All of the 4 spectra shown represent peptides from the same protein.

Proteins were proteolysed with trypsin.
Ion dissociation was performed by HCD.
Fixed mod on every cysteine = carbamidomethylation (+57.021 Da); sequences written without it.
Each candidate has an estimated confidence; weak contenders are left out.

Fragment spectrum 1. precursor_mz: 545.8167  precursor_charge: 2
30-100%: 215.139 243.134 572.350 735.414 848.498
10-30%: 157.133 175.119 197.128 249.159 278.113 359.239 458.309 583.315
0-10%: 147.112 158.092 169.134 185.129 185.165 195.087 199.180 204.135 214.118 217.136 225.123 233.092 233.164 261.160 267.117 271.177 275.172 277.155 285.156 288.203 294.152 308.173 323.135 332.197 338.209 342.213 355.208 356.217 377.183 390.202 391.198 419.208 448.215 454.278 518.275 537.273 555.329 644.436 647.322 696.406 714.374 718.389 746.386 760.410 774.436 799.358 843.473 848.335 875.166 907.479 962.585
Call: ELLYNVAIR - 99%
What each peak is:
158.092 → y(1)-NH3
175.119 → y(1)
214.118 → internal-NV
215.139 → a(2)
225.123 → b(2)-H2O
243.134 → b(2)
249.159 → internal-LY-CO
271.177 → y(2)-NH3
277.155 → internal-LY
278.113 → internal-YN
285.156 → internal-NVA
288.203 → y(2)
338.209 → b(3)-H2O
342.213 → y(3)-NH3
356.217 → b(3)
359.239 → y(3)
377.183 → internal-YNV
391.198 → internal-LYN
448.215 → internal-YNVA
458.309 → y(4)
555.329 → y(5)-NH3
572.350 → y(5)
718.389 → y(6)-NH3
735.414 → y(6)
848.498 → y(7)
Probably mixed in: AIFLEVPM(ox)R (2+), giving b(2) 185.129, b(3) 332.197, y(3) 419.208, y(4) 518.275, y(5) 647.322

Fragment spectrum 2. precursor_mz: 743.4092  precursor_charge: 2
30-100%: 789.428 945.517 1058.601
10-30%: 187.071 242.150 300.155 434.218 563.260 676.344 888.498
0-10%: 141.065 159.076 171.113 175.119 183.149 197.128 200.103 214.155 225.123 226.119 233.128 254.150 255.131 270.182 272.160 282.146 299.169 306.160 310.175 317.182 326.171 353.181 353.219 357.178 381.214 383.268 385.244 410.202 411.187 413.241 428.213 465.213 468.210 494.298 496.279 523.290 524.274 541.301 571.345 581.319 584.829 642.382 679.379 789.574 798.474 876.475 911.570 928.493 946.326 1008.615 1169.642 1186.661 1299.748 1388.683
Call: GELQLGVLIEQMR - 99%
What each peak is:
159.076 → a(2)
171.113 → internal-LG
175.119 → y(1)
187.071 → b(2)
214.155 → internal-LQ-CO
242.150 → internal-LQ
270.182 → internal-LGV
272.160 → a(3)
282.146 → b(3)-H2O
299.169 → internal-QLG
300.155 → b(3)
306.160 → y(2)
410.202 → b(4)-H2O
411.187 → b(4)-NH3
428.213 → b(4)
434.218 → y(3)
523.290 → b(5)-H2O
524.274 → b(5)-NH3
541.301 → b(5)
563.260 → y(4)
584.829 → y(10)-H2O(2+)
676.344 → y(5)
679.379 → b(7)-H2O
789.428 → y(6)
888.498 → y(7)
928.493 → y(8)-NH3
945.517 → y(8)
1058.601 → y(9)
1169.642 → y(10)-NH3
1186.661 → y(10)
1299.748 → y(11)

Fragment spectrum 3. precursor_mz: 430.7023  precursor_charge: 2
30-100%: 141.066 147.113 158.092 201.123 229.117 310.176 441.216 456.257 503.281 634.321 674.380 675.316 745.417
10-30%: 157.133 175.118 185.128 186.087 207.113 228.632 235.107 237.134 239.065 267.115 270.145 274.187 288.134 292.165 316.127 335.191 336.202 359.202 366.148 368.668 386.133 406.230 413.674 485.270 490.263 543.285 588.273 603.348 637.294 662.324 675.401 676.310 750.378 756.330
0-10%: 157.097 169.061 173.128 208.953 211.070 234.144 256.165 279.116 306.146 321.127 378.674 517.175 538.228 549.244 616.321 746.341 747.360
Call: NASFMYK - 99%
What each peak is:
147.113 → y(1)
158.092 → a(2)
169.061 → b(2)-NH3
186.087 → b(2)
288.134 → internal-ASF-H2O
292.165 → y(2)-H2O
306.146 → internal-ASF
310.176 → y(2)
366.148 → internal-SFM
441.216 → y(3)
675.316 → y(5)
Probably mixed in: IAAISEVR (2+), giving y(1) 175.118, b(2) 185.128, b(3) 256.165, y(2) 274.187, y(4) 490.263, y(5) 603.348, y(6) 674.380, y(7) 745.417

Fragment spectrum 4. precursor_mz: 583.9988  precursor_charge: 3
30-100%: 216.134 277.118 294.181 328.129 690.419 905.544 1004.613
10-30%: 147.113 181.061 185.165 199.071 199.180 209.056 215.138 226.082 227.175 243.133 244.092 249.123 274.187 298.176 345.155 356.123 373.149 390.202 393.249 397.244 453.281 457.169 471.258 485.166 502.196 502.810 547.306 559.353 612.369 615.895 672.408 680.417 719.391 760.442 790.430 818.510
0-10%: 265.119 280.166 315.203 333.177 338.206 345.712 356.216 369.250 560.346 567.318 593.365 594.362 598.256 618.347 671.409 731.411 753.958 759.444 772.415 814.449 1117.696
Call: ENFELLVSKPTVVFK - 99%
What each peak is:
147.113 → y(1)
199.180 → internal-LL-CO
215.138 → internal-EL-CO
216.134 → internal-SK
226.082 → b(2)-H2O
227.175 → internal-LL
243.133 → internal-EL
244.092 → b(2)
249.123 → internal-FE-CO
277.118 → internal-FE
280.166 → internal-PTV-H2O
294.181 → y(2)
298.176 → internal-PTV
315.203 → internal-VSK
338.206 → internal-ELL-H2O
345.712 → y(6)(2+)
356.216 → internal-ELL
373.149 → b(3)-H2O
390.202 → internal-FEL
393.249 → y(3)
397.244 → internal-PTVV
453.281 → y(8)(2+)
502.196 → b(4)-H2O
502.810 → y(9)(2+)
559.353 → y(10)(2+)
593.365 → y(5)
615.895 → y(11)(2+)
671.409 → y(12)-H2O(2+)
672.408 → y(6)-H2O
680.417 → y(12)(2+)
690.419 → y(6)
818.510 → y(7)
905.544 → y(8)
1004.613 → y(9)
1117.696 → y(10)

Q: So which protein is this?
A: Large ribosomal subunit assembly factor BipA (bipA, A0A150WCS3, Bdellovibrio bacteriovorus).

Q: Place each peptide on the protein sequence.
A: NASFMYK (63-69), ELLYNVAIR (340-348), GELQLGVLIEQMR (364-376), ENFELLVSKPTVVFK (378-392).

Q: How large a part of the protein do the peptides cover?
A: 7% of the protein: 44 of 604 residues.